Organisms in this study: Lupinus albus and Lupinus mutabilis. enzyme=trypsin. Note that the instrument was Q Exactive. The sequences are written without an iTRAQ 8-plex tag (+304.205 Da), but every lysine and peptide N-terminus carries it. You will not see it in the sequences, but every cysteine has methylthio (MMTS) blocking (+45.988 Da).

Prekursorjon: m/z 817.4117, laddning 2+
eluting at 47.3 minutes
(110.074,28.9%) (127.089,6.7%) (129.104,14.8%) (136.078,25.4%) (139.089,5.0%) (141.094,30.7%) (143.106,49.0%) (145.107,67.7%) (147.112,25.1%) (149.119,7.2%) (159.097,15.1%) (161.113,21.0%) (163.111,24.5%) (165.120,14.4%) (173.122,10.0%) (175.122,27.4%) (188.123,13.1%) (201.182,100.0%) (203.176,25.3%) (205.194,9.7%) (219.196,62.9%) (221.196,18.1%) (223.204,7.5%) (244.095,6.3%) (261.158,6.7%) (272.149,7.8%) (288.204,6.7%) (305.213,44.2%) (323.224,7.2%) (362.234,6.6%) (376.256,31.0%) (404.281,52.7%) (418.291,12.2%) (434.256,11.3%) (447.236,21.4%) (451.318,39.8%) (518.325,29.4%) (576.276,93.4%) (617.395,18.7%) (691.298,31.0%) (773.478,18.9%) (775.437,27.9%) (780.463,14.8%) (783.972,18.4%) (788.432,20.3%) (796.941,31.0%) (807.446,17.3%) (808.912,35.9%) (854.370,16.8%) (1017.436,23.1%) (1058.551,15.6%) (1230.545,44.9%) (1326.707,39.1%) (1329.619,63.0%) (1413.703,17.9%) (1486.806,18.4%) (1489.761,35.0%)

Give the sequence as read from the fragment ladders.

For the precursor at m/z 817.4117 in charge state 2+, the neutral mass is 1632.809 Da.

y ladder (C-terminus first), start = water + proton (19.018):
y1 175.122: +156.104 = R
y 447.236: +272.114 = a stretch of undetermined residues
y 576.276: +129.040 = E
y 691.298: +115.022 = a gap consistent with D
y 854.370: +163.072 = Y
y 1017.436: +163.066 = Y
y 1230.545: +213.109 = a mass that would fit G + R, or N + V
Beyond the last y ion, up to the whole peptide (MH+): 403.27 = V with the terminal +304.21

b ions read from the N-terminal end; the starting point is a proton (1.007):
b1 404.281: +403.274 = V with the terminal +304.21
b2 518.325: +114.044 = N
b3 617.395: +99.070 = V
b4 780.463: +163.068 = Y
b6 1058.551: +278.088 = a mass that would fit D + Y, or M + M(+15.99)

Reading, N- to C-terminus: VNVYY(115.022 Da)E(272.114 Da)R (unresolved stretches are given as masses).

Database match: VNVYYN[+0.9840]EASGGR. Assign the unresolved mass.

115.022 Da is N[+0.9840], whose residues add up to 115.027.
272.114 Da is ASGG, whose residues add up to 272.112.
The peptide's calculated mass is 1632.805 Da.

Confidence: almost certain, 99%
Peak annotations: y1 175.122, y5 447.236, y6 576.276, y7 691.298, y8 854.370, y9 1017.436, y11 1230.545, b1 404.281, b2 518.325, b3 617.395, b4 780.463, b6 1058.551, precursor-NH3++ 808.912, imm. Y 136.078, whole tag 305.213